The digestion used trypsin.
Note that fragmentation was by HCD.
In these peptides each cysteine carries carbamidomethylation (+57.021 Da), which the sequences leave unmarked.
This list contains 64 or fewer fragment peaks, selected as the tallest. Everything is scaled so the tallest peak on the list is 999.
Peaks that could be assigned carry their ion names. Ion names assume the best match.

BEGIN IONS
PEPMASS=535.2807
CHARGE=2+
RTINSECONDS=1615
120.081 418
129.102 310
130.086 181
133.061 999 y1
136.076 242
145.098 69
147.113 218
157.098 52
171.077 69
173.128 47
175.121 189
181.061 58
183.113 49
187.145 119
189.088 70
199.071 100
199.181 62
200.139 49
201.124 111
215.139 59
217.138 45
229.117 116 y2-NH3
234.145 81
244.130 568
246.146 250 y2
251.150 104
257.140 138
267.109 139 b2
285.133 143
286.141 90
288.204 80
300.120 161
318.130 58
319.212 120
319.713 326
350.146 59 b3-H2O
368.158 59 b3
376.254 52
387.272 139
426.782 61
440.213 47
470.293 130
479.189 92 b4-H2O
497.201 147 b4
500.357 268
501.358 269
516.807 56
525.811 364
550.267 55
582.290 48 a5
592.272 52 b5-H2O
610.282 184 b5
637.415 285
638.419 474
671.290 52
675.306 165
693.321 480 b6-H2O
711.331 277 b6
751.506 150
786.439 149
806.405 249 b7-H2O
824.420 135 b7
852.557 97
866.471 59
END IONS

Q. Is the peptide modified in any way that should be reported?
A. No, nothing to report.

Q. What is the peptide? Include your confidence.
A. EHTEITILN
Probability: 0.99